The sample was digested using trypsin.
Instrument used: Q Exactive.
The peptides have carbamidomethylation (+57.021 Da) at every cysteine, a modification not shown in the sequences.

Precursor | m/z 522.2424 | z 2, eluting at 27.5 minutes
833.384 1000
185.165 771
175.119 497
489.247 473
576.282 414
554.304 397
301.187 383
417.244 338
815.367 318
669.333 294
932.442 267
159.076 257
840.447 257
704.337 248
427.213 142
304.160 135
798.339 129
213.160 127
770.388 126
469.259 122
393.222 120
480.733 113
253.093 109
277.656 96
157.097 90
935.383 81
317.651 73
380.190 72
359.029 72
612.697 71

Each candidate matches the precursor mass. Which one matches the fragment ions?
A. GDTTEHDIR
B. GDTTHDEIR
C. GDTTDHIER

C

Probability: 0.99
Identified fragments: 175.119 y1, 277.656 y4++, 304.160 y2, 380.190 internal HIE, 417.244 y3, 427.213 y7-H2O++, 554.304 y4, 669.333 y5, 770.388 y6